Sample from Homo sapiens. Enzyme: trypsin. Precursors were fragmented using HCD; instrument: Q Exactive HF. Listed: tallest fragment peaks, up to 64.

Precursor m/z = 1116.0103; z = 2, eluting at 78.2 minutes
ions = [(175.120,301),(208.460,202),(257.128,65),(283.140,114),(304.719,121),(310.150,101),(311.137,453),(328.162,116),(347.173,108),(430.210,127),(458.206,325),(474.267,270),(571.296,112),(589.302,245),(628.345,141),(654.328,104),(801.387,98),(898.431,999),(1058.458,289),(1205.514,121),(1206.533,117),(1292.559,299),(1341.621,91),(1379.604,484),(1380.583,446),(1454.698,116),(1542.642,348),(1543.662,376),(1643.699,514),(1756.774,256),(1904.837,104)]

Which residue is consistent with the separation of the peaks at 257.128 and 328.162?
The gap comes to 71.034. The residue that fits is alanine (A), residue mass 71.037.

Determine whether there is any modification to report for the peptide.
Yes, namely carbamidomethylation on C12.

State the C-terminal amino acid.
It is arginine (R).

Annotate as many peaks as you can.
175.120 → y1+
474.267 → y4+
589.302 → y5+
801.387 → y7+
898.431 → y8+
1058.458 → y9+
1205.514 → y10+
1292.559 → y11+
1379.604 → y12+
1542.642 → y13+
1643.699 → y14+
1756.774 → y15+
257.128 → b3+
328.162 → b4+
310.150 → b4-H2O+
311.137 → b4-NH3+
458.206 → b5-NH3+
571.296 → b6-NH3+
347.173 → int AGAF

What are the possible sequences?
QAGAFLTYSSFC[Carbamidomethyl]PPDDLADR (almost certain)

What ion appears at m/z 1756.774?
What appears at m/z 1756.774 is y15+, namely the last 15 residues (LTYSSFCPPDDLADR), charge 1+.

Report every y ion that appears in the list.
y1, y4, y5, y7, y8, y9, y10, y11, y12, y13, y14 and y15.